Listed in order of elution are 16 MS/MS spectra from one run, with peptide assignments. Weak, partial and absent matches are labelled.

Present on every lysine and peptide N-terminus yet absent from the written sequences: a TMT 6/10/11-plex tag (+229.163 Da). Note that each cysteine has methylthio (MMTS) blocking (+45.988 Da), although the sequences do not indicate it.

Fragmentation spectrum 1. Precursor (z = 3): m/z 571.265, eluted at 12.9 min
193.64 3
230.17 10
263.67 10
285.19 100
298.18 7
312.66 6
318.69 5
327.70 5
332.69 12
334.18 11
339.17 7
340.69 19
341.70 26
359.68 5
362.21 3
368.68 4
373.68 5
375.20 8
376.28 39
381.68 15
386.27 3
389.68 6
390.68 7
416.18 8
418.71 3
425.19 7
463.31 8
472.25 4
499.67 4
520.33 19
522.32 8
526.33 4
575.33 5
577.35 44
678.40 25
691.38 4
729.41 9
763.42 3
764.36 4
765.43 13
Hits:
1. RAS[Phospho]CSSSTGGSK (very likely)
Identified fragments: 577.35 y4 | 376.28 y1 | 678.40 y5 | 520.33 y3 | 765.43 y6 | 230.17 tag ion | 263.67 b3-H3PO4^2+ | 463.31 y2 | 312.66 b3^2+ | 526.33 b3-H3PO4 | 386.27 b1 | 193.64 b1^2+

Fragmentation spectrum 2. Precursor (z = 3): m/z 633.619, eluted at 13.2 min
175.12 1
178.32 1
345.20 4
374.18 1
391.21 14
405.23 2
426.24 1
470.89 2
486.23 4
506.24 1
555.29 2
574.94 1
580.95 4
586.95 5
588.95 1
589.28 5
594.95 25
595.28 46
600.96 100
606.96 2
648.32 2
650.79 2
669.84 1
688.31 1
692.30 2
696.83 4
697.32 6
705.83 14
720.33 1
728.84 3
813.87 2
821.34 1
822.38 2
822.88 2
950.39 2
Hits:
1. DRGHREEGEDFS[Phospho]R (near certain)
Identified fragments: 600.96 prec-H3PO4^3+ | 391.21 y3-H3PO4 | 705.83 b10^2+ | 697.32 b10-NH3^2+ | 696.83 b10-H2O^2+ | 345.20 b1 | 728.84 y12-H3PO4^2+ | 692.30 y6-H3PO4 | 648.32 b9^2+ | 813.87 b12-H3PO4^2+ | 555.29 b7^2+ | 950.39 y8-H3PO4 | 650.79 y11-H3PO4^2+ | 426.24 b5^2+ | 175.12 y1 | 506.24 y4-H3PO4 | 821.34 y7-H3PO4

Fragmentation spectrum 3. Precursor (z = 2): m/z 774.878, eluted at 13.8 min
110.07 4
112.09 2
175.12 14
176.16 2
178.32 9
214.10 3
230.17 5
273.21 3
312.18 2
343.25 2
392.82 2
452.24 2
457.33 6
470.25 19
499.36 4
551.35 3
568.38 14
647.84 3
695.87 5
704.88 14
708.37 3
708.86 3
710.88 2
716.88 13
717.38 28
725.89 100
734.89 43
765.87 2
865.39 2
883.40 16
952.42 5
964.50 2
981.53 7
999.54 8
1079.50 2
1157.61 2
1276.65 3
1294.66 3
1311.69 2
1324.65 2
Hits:
1. LRS[Phospho]PSNDSAHR (near certain)
Identified fragments: 725.89 prec-H3PO4^2+ | 470.25 y4 | 883.40 y8 | 175.12 y1 | 568.38 b3-H3PO4 | 981.53 b7-H3PO4 | 952.42 y9-H3PO4 | 230.17 tag ion | 110.07 immonium H | 499.36 b2 | 1276.65 b10-H3PO4 | 865.39 y8-H2O | 343.25 b1 | 1079.50 b7 | 452.24 y4-H2O | 765.87 prec-H2O^2+ | 312.18 y2 | 112.09 immonium R-NH3

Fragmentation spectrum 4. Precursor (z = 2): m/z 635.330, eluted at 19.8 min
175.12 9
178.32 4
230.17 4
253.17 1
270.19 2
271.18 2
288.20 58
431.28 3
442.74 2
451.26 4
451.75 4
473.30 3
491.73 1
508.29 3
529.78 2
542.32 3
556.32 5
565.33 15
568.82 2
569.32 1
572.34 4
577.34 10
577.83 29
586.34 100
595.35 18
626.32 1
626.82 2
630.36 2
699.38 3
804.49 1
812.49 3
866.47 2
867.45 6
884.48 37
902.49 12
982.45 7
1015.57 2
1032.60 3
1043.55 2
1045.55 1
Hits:
1. SRS[Phospho]VQDLR (very likely)
Identified fragments: 586.34 prec-H3PO4^2+ | 288.20 y2 | 884.48 b6-H3PO4 | 175.12 y1 | 982.45 b6 | 230.17 tag ion | 699.38 y6-H3PO4 | 473.30 b2 | 542.32 b3-H3PO4 | 630.36 y5 | 442.74 b6-H3PO4^2+ | 626.82 prec-NH3^2+ | 271.18 y2-NH3 | 270.19 y2-H2O | 491.73 b6^2+ | 626.32 prec-H2O^2+

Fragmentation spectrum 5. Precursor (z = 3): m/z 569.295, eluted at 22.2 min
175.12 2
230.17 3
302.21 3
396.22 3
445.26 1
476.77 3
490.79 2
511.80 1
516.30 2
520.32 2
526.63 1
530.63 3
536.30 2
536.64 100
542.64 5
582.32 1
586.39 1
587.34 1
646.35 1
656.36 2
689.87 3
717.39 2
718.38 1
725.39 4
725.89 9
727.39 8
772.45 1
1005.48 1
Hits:
1. SQAAS[Phospho]YGEAKR (near certain)
Identified fragments: 536.64 prec-H3PO4^3+ | 230.17 tag ion | 302.21 y3^2+ | 476.77 y6^2+ | 175.12 y1 | 516.30 b3 | 717.39 b10-H3PO4^2+ | 656.36 b5-H3PO4 | 646.35 y10-H3PO4^2+ | 586.39 y3-NH3 | 1005.48 b8-H3PO4 | 772.45 y5-NH3 | 445.26 b2 | 582.32 y9-H3PO4^2+ | 587.34 b4

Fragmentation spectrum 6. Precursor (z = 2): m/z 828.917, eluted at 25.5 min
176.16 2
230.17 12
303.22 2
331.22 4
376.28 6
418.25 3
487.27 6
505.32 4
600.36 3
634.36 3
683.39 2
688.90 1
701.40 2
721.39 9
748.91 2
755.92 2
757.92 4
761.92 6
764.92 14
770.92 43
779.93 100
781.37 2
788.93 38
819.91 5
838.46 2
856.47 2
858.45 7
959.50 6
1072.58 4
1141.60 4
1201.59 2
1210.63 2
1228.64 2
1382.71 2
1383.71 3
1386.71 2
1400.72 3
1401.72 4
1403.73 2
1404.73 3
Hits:
1. TSS[Phospho]LTHSEEK (near certain)
Identified fragments: 779.93 prec-H3PO4^2+ | 230.17 tag ion | 721.39 y4 | 858.45 y5 | 487.27 b3-H3PO4 | 376.28 y1 | 959.50 y6 | 819.91 prec-H2O^2+ | 505.32 y2 | 331.22 b1 | 1072.58 y7 | 1141.60 y8-H3PO4 | 418.25 b2 | 634.36 y3 | 600.36 b4-H3PO4 | 701.40 b5-H3PO4 | 1228.64 y9-H3PO4 | 303.22 a1 | 781.37 b5-H2O | 838.46 b6-H3PO4

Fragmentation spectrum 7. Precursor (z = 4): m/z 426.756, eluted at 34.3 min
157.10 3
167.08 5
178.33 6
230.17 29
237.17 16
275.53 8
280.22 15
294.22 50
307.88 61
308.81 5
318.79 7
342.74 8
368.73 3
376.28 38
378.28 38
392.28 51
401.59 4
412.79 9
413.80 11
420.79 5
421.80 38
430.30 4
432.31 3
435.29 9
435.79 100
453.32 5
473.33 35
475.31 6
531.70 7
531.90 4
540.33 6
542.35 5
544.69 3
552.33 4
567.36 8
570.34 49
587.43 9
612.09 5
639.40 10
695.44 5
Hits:
1. KPVSPPS[Phospho]PK (very likely)
2. KPVS[Phospho]PPSPK (long shot)
The peaks do not settle the modification site.
Identified fragments (best match): 435.79 b4^2+ | 392.28 b3^2+ | 294.22 b1^2+ | 376.28 y1 | 473.33 y2 | 230.17 tag ion | 237.17 y2^2+ | 639.40 y4-H3PO4 | 587.43 b1 | 567.36 b7-H3PO4^2+ | 342.74 b2^2+ | 475.31 b5-H2O^2+ | 542.35 y3-H3PO4 | 368.73 y5-H3PO4^2+

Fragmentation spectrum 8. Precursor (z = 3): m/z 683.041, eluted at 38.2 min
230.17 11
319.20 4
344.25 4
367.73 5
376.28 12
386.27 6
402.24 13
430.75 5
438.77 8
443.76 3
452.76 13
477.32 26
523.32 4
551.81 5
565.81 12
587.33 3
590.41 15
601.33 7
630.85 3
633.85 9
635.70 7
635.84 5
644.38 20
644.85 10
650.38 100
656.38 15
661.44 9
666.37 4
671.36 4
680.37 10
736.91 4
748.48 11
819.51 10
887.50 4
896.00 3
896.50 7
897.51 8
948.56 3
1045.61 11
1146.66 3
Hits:
1. RPGPPS[Phospho]TPEASAITK (very likely)
Identified fragments: 650.38 prec-H3PO4^3+ | 477.32 y2 | 590.41 y3 | 452.76 b7-H3PO4^2+ | 402.24 b6-H3PO4^2+ | 565.81 b9-H3PO4^2+ | 376.28 y1 | 748.48 y5 | 1045.61 y8 | 230.17 tag ion | 644.85 b11-H3PO4^2+ | 680.37 b12-H3PO4^2+ | 819.51 y6 | 661.44 y4 | 601.33 b10-H3PO4^2+ | 386.27 b1 | 367.73 b5^2+ | 319.20 b4^2+ | 736.91 b13-H3PO4^2+ | 948.56 y7 | 1146.66 y9

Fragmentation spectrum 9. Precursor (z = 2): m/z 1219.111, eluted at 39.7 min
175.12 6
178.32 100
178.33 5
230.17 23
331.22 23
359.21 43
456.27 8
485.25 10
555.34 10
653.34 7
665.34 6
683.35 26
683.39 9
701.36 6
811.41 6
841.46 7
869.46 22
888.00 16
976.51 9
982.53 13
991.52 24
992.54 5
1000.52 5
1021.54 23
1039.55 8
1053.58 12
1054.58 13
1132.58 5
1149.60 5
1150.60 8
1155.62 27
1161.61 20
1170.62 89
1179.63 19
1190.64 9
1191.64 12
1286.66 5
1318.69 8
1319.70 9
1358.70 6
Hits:
1. EPVQGEIAHQPLQPTGPS[Phospho]SR (toss-up)
2. EPVQGEIAHQPLQPTGPSS[Phospho]R (toss-up)
The peaks do not settle the modification site.
Identified fragments (best match): 359.21 b1 | 683.35 y7-H3PO4 | 230.17 tag ion | 331.22 a1 | 1021.54 y10-H3PO4 | 869.46 b6 | 982.53 b7 | 1054.58 b8 M+1 | 1191.64 b9 M+1 | 1053.58 b8 | 485.25 y5-H3PO4 | 555.34 b3 | 1190.64 b9 | 683.39 b4 | 1319.70 b10 M+1 | 1318.69 b10 | 456.27 b2 | 1039.55 b18-H3PO4^2+ | 841.46 a6 | 175.12 y1 | 811.41 y8-H3PO4 | 1149.60 y11-H3PO4 | 1286.66 y12-H3PO4

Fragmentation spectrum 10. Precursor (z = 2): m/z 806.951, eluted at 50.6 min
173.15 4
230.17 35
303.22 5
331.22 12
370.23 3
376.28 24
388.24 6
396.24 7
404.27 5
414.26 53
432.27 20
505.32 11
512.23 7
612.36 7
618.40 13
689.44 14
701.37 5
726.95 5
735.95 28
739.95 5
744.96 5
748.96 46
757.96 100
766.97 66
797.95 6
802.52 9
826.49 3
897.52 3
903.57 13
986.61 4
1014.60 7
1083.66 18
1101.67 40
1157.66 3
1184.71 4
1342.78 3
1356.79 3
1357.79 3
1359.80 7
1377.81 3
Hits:
1. TT[Phospho]PTTLALEK (very likely)
2. TTPT[Phospho]TLALEK (long shot)
The peaks do not settle the modification site.
Identified fragments (best match): 757.96 prec-H3PO4^2+ | 414.26 b2-H3PO4 | 1101.67 y8 | 230.17 tag ion | 376.28 y1 | 1083.66 y8-H2O | 689.44 y4 | 618.40 y3 | 903.57 y6 | 331.22 b1 | 505.32 y2 | 802.52 y5 | 512.23 b2 | 612.36 b4-H3PO4 | 797.95 prec-H2O^2+ | 303.22 a1 | 986.61 y7-H2O | 1184.71 y9-H3PO4 | 897.52 b7-H3PO4 | 826.49 b6-H3PO4

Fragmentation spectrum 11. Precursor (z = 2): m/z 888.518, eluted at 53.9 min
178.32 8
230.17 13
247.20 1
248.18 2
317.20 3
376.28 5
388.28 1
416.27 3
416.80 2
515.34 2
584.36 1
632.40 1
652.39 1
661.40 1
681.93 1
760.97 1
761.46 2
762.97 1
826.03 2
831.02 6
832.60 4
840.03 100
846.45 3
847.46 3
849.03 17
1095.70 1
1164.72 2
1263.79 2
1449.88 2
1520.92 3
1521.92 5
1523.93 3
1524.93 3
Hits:
1. SVVS[Phospho]FDKVK (very likely)
Identified fragments: 230.17 tag ion | 376.28 y1 | 832.60 y3 | 317.20 b1 | 416.27 b2 | 846.45 b6-H3PO4 | 515.34 b3 | 388.28 a2 | 584.36 b4-H3PO4

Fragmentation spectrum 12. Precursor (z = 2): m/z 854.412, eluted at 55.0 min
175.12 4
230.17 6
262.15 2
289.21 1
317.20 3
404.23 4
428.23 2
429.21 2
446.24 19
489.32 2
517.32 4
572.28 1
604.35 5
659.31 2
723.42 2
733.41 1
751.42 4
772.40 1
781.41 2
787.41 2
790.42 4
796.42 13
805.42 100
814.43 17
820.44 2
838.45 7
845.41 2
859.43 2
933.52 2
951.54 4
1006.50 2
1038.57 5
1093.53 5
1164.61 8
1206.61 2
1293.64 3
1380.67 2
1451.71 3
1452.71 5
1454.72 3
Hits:
1. SSLSFSLSGS[Phospho]PSSR (near certain)
Identified fragments: 805.42 prec-H3PO4^2+ | 446.24 y4 | 1164.61 b10-H3PO4 | 838.45 b6 | 230.17 tag ion | 604.35 b4 | 1038.57 b8 | 1093.53 y11-H3PO4 | 951.54 b7 | 404.23 b2 | 517.32 b3 | 751.42 b5 | 175.12 y1 | 317.20 b1 | 1293.64 y13-H3PO4 | 859.43 y9-H3PO4 | 933.52 b7-H2O | 1006.50 y10-H3PO4 | 489.32 a3 | 262.15 y2 | 429.21 y4-NH3 | 820.44 b6-H2O | 659.31 y7-H3PO4 | 428.23 y4-H2O | 723.42 a5 | 845.41 prec-H2O^2+ | 1206.61 y12-H3PO4 | 572.28 y6-H3PO4 | 289.21 a1 | 772.40 y8-H3PO4 | 733.41 b5-H2O

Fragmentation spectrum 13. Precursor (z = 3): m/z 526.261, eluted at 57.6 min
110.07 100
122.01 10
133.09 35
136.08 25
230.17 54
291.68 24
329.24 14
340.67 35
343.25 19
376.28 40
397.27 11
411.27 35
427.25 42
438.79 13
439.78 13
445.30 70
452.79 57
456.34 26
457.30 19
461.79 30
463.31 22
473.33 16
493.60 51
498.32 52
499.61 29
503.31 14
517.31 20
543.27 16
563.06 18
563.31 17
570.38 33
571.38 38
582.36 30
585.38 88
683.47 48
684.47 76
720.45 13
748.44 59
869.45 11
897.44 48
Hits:
1. LIEYCHS[Phospho]K (near certain)
Identified fragments: 110.07 immonium H | 585.38 b3 | 445.30 y2-H3PO4 | 748.44 b4 | 230.17 tag ion | 493.60 prec-H3PO4^3+ | 897.44 b5 | 376.28 y1 | 340.67 y3^2+ | 582.36 y3-H3PO4 | 456.34 b2 | 136.08 immonium Y | 291.68 y3-H3PO4^2+ | 343.25 b1 | 543.27 y2 | 720.45 a4 | 869.45 a5

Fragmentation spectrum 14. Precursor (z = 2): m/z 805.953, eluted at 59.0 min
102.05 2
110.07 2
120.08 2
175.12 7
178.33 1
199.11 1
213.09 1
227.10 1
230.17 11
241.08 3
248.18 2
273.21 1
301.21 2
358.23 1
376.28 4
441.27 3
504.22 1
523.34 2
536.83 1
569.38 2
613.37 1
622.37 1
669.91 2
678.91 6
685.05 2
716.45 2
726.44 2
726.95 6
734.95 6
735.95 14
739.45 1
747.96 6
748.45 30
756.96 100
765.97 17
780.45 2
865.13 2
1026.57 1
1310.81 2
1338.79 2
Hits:
1. AGT[Phospho]TVRFPAIIR (very likely)
Identified fragments: 756.96 prec-H3PO4^2+ | 230.17 tag ion | 175.12 y1 | 441.27 b3-H3PO4 | 120.08 immonium F | 569.38 y5 | 301.21 b1 | 669.91 b11-H3PO4^2+ | 716.45 y6 | 613.37 b10-H3PO4^2+ | 536.83 y9^2+ | 273.21 a1 | 358.23 b2

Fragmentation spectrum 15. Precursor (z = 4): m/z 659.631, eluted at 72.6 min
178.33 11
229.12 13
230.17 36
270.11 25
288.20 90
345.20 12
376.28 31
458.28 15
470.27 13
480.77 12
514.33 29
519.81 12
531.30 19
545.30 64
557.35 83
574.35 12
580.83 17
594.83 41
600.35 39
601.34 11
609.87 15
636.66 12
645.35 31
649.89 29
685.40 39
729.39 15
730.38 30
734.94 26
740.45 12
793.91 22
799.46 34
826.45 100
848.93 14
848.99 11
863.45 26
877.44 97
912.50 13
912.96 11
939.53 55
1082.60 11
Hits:
1. DIVPGDIVEVAVGDKVPADIR (toss-up)
2. DIVPGDIVEVAVGDKVPADLR (toss-up)
The sequence fits with Ile and with Leu.
Identified fragments (best match): 826.45 b6 | 288.20 y2 | 557.35 b3 | 939.53 b7 | 600.35 y9^2+ | 685.40 y11^2+ | 230.17 tag ion | 799.46 y13^2+ | 514.33 y7^2+ | 649.89 y10^2+ | 734.94 y12^2+ | 270.11 internal-PGD | 458.28 b2 | 229.12 internal-DI | 345.20 b1 | 848.99 y14^2+

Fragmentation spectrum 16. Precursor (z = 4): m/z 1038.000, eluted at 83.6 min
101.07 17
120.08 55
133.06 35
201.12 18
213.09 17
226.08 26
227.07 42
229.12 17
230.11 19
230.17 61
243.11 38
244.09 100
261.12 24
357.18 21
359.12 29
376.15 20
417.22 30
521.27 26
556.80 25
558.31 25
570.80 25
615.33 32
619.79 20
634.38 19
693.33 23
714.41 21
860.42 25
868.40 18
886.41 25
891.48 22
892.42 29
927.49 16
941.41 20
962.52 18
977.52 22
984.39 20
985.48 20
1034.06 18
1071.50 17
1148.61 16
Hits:
1. AGAEGSSNVFS[Phospho]M[Oxidation]FDQTQIQEFKEAFTVIDQNR (long shot)
2. AGAEGS[Phospho]SNVFSM[Oxidation]FDQTQIQEFKEAFTVIDQNR (long shot)
3. AGAEGSS[Phospho]NVFSM[Oxidation]FDQTQIQEFKEAFTVIDQNR (long shot)
The peaks do not settle the modification site.
Identified fragments (best match): 230.17 tag ion | 120.08 immonium F | 615.33 b5 | 417.22 y3 | 886.41 b8-NH3 | 558.31 b4 | 977.52 y14^2+ | 357.18 internal-IDQ | 985.48 b9-NH3 | 634.38 internal-EFK | 1034.06 y15^2+ | 101.07 immonium Q | 1148.61 y17^2+

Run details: This one is from Mus musculus. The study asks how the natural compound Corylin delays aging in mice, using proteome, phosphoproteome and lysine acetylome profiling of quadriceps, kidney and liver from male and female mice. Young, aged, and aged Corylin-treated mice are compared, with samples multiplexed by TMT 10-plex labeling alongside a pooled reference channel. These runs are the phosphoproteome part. Experimental condition: strain: C57BL/6J; material: quadriceps muscle; extract: TiO2 phosphopeptide enrichment (acetyl-lysine flow-through); sex: male; mixed groups: young, aged, aged + Corylin, pooled reference. Protease used: trypsin. The data come from Orbitrap Fusion Lumos.